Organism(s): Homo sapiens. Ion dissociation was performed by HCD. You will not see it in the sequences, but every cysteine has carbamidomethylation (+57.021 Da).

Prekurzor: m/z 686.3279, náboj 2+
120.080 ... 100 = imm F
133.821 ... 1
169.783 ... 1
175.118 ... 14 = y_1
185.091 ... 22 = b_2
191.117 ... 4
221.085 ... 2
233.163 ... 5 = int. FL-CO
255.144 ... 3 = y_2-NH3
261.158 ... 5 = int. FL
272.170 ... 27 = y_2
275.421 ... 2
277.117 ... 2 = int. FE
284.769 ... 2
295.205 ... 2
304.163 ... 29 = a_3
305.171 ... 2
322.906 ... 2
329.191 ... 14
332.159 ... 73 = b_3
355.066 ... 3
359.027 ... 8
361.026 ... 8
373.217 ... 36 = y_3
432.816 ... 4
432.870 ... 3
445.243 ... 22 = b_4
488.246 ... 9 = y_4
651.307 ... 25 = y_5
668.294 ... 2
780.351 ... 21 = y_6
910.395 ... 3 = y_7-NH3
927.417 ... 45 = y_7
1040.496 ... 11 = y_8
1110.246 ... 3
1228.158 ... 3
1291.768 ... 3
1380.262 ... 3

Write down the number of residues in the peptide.
11 residues long.

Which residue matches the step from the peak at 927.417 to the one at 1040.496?
Gap 113.079: leucine or isoleucine (L/I), residue mass 113.084.

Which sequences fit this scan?
(+42.01)-AAFLFEYDTPR (confidence 0.99)